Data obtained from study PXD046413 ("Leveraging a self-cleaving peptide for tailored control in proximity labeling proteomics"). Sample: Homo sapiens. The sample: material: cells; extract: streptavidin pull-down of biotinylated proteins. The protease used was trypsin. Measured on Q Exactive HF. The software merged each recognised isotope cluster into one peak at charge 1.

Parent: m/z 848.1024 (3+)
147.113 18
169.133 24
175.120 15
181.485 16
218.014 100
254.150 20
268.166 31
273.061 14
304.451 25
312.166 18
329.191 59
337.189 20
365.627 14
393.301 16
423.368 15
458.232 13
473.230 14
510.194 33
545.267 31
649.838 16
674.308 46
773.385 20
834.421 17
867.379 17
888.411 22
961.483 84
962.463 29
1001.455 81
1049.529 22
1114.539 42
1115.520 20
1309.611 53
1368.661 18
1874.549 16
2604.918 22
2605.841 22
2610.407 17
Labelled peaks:
  175.120 y(1)+
  254.150 PVG internal
  268.166 PLG internal
  312.166 y(3)-NH3+
  329.191 y(3)+
  458.232 y(4)+
  510.194 b(5)+
  545.267 y(5)+
  674.308 y(6)+
  773.385 y(7)+
  961.483 b(10)+
  1001.455 y(9)+
  1114.539 y(10)+
  1368.661 y(13)-NH3+
Hits:
- EGDAHPLGALPVGTLINNVESEPGR (confidence 90%)
Elemental formula: C109H176N32O38
Mass error: +1.2 ppm
Intensity explained: 48%
Bonds covered: 10 of 24
Source protein: Large ribosomal subunit protein uL2m (MRPL2, Q5T653)
Protein positions: 178-202
Protein's organism: Homo sapiens
Order not fixed by the main ion series: E1-H5, P6-L10, P11-L15, P23-G24